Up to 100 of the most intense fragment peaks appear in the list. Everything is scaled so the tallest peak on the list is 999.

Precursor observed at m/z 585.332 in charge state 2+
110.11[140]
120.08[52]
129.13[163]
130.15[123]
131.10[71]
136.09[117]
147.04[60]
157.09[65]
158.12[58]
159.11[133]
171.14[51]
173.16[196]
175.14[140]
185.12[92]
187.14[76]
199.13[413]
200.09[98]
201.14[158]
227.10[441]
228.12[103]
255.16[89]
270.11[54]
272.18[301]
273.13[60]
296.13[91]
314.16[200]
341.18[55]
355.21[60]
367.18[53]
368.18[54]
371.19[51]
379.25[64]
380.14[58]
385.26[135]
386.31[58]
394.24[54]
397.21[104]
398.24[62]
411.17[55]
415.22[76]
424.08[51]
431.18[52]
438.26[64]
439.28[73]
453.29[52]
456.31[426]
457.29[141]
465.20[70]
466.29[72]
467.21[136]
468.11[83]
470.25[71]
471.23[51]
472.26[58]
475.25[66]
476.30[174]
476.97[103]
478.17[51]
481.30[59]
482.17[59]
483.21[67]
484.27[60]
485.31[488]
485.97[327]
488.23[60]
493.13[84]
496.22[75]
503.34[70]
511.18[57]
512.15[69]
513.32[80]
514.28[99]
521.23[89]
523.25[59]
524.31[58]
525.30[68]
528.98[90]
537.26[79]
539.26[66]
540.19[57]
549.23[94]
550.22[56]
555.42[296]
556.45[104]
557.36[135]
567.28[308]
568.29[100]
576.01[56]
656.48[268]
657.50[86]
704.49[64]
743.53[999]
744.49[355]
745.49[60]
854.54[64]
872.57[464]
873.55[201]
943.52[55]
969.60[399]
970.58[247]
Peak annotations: 173.16 is a2, 175.14 is y1, 201.14 is b2, 255.16 is y2-NH3, 272.18 is y2, 385.26 is y3, 439.28 is y4-NH3, 456.31 is y4, 457.29 is y4 isotope, 485.31 is y9++, 496.22 is b5-H2O, 514.28 is b5, 528.98 is y10++, 555.42 is y5, 556.45 is y5 isotope, 656.48 is y6, 657.50 is y6 isotope, 743.53 is y7, 744.49 is y7 isotope, 854.54 is y8-H2O, 872.57 is y8, 873.55 is y8 isotope, 969.60 is y9, 970.58 is y9 isotope
Peptide call: LSPESTVAIPR (99%)
Chemical formula: C51H88N14O17
Theoretical neutral mass: 1168.6452 Da
Explained intensity: 46%
From protein: Uncharacterized protein (Tb07.27E10.570, Q57ZG1)
Organism: Trypanosoma brucei
Order taken from the database: none

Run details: The sample analysed here came from Trypanosoma brucei. The sample: strain: procyclic form 29-13; material: mitochondrial extract; extract: streptavidin pulldown of biotinylated proteins; genotype: RESC8-TurboID, RESC14 RNAi. Digestion protease: trypsin. How were the spectra acquired? On Orbitrap Fusion Lumos, using HCD. Low-resolution MS/MS; allow 0.5 m/z on fragment masses.